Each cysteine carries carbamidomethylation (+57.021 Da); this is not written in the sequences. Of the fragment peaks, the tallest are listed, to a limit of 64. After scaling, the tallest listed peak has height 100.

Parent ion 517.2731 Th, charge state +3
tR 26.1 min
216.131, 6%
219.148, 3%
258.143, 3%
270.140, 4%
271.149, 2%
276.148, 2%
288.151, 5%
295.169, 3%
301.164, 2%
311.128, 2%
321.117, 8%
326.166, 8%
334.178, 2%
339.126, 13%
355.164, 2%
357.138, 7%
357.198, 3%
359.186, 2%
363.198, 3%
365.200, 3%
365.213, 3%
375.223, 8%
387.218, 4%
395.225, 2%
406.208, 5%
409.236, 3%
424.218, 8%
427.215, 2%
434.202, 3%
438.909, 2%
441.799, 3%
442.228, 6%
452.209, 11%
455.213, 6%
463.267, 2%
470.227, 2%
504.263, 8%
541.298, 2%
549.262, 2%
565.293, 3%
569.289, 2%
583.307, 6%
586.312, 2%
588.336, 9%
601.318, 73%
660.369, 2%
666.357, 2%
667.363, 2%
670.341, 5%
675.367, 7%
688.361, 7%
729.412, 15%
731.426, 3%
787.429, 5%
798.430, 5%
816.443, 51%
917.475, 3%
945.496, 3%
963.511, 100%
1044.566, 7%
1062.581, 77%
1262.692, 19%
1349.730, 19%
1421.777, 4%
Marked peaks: y3 +VEK at 375.223, y4 +E at 504.263, y5 +P at 601.318, y5(2+) at 301.164, y6 +K at 729.412, y6(2+) at 365.213, y7 +S at 816.443, y8 +F at 963.511, y9 +V at 1062.581, y10(2+) +I at 588.336, y11 +S at 1262.692, y12 +S at 1349.730, y12(2+) at 675.367, y2-H2O at 258.143, y5-H2O at 583.307, y7-H2O at 798.430, y8-H2O at 945.496, y9-H2O at 1044.566, y12-H2O(2+) at 666.357, b4-H2O at 357.138, b5-H2O at 470.227, b6-H2O at 569.289, int SK at 216.131, int VFS at 334.178, int SKPE at 442.228, int PEVE at 455.213
Candidate: EASSIVFSKPEVEK - 0.99
Mass error: -3.9 ppm
Matched intensity: 75%
Cleavages seen: 10 of 13
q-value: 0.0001
Protein match: Cytochrome c2 (CCNA_03030, A0A0H3CC26)
Taxon: Caulobacter vibrioides
Observed mass: 1548.797 Da
Order taken from the database: E1-A2, V12-K14

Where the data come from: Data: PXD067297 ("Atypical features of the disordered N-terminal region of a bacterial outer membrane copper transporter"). Derived from Caulobacter vibrioides NA1000. enzyme=trypsin. The instrument used was timsTOF Pro.